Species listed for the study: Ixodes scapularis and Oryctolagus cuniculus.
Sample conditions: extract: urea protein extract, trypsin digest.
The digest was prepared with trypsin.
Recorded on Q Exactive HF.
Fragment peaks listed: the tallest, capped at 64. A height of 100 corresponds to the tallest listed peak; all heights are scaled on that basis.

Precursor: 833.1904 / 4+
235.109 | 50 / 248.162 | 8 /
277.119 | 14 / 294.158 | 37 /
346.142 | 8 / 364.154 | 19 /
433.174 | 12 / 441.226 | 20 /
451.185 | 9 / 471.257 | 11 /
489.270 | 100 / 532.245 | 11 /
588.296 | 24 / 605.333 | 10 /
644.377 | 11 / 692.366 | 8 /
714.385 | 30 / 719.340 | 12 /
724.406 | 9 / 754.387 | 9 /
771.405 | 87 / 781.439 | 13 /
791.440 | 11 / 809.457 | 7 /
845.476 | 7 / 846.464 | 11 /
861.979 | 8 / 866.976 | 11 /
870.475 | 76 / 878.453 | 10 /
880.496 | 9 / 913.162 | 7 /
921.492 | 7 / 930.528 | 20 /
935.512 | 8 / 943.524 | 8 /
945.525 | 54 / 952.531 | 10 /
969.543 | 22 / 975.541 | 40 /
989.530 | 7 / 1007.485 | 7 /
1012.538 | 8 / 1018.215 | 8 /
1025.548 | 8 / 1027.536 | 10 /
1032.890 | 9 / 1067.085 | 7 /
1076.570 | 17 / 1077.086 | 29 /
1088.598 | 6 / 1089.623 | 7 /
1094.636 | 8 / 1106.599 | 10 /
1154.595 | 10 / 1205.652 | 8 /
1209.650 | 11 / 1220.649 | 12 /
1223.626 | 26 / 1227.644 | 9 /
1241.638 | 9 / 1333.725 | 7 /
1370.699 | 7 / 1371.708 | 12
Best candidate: SFESVSLK[+43.0058]FESWGLDKLLNHVVGPQPGSTK (prob. 60%); or SFESVSLKFESWGLDK[+43.0058]LLNHVVGPQPGSTK (prob. 20%)
Observed mass: 3328.732 Da
Matched peaks under the best match: 248.16 y2 +TK, 489.27 y5 +PGS, 714.39 y7 +PQ, 771.41 y8 +G, 870.48 y9 +V, 969.54 y10 +V, 1106.60 y11 +H, 1220.65 y12 +N, 1333.73 y13 +L, 845.48 y16^2 +DKL, 930.53 y18^2 +GL, 1067.09 y20^2 +SW, 989.53 y27^3, 235.11 b2 +SF, 364.15 b3 +E, 451.19 b4 +S, 471.26 y5-H2O, 1088.60 y11-H2O, 346.14 b3-H2O, 433.17 b4-H2O, 532.25 b5-H2O, 277.12 internal-FE